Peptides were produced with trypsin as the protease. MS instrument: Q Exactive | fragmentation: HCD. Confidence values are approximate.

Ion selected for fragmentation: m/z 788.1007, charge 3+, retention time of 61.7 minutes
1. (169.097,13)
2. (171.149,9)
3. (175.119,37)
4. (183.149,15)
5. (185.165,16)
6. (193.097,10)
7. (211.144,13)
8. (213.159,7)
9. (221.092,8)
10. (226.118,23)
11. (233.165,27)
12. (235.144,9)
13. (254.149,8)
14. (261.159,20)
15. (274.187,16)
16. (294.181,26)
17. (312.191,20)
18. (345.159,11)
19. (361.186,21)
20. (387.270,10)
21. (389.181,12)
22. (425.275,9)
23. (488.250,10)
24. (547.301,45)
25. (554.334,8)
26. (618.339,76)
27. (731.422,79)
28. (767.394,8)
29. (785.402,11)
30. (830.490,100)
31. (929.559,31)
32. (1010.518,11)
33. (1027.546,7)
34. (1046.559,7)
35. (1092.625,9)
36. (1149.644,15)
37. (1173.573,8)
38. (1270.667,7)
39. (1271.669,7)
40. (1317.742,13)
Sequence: IFPLTLGSSEPAGYVVIAC(+57.02)LVR
ID confidence: near certain, 99%
Other candidates: none in contention
Formula: C109H176N26O30S
Intensity explained: 89%
Backbone bonds with an ion: 12 of 21
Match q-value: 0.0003
Observed mass: 2361.280 Da
Fragment assignments: 169.097 [internal PA], 175.119 [y1], 183.149 [internal PL-CO], 185.165 [internal VI-CO], 193.097 [internal GY-CO], 211.144 [internal PL], 213.159 [internal VI], 221.092 [internal GY], 226.118 [internal PAG], 233.165 [a2], 261.159 [b2], 274.187 [y2], 294.181 [internal PLT-H2O], 312.191 [internal PLT], 345.159 [internal IAC(+57.02)], 387.270 [y3], 389.181 [internal PAGY], 425.275 [internal PLTL], 488.250 [internal PAGYV], 547.301 [y4], 554.334 [b5-H2O], 618.339 [y5], 731.422 [y6], 830.490 [y7], 929.559 [y8], 1027.546 [b10-H2O], 1092.625 [y9], 1149.644 [y10], 1270.667 [b13], 1271.669 [b13 13C], 1317.742 [y12]